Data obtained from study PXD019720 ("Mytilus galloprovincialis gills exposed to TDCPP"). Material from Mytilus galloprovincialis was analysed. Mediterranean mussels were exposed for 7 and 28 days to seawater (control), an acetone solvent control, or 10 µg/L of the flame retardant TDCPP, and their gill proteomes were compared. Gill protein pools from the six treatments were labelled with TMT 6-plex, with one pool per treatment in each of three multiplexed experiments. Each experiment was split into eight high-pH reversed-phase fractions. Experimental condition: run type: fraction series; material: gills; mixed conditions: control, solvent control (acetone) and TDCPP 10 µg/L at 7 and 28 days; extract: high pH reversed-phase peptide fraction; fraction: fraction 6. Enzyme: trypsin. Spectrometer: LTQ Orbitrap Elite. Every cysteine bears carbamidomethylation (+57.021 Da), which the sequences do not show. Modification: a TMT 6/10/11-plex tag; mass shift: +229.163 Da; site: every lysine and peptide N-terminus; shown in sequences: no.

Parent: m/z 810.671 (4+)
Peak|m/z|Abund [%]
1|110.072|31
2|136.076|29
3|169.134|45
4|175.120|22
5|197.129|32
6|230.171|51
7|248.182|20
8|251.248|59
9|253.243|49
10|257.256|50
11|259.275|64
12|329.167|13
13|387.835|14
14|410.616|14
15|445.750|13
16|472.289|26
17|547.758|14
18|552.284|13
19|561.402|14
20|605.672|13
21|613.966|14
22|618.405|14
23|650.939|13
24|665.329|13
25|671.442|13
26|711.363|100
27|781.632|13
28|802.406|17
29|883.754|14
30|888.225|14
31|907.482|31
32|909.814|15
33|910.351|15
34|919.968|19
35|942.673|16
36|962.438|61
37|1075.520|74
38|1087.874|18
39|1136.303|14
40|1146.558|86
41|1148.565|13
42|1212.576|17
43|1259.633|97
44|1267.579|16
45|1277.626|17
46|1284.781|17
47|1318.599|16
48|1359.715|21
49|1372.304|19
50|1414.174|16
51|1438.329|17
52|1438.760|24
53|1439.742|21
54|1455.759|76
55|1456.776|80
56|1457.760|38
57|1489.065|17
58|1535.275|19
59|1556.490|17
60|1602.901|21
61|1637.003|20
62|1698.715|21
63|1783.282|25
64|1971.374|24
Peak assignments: y1+ 175.12; y4+ 472.29; y7+ 802.41; y8+ 962.44; y9+ 1075.52; y10+ 1146.56; y11+ 1259.63; y13+ 1455.76; b4+ 711.36; b6+ 907.48; b10-H2O+ 1277.63; Imm-H 110.07; Imm-Y 136.08; whole tag 230.17
ID: TDHQPVTEASYVNIPVIALCNTDSPLR (90%)
Modified residues: only the fixed ones; Molecular formula: C138[13C]4H228N37[15N]O46S; Theoretical neutral mass: 3238.6495 Da; Matched intensity: 39%; Bond coverage: 10 of 26; Organism: Mytilus galloprovincialis; Neutral mass: 3238.655 Da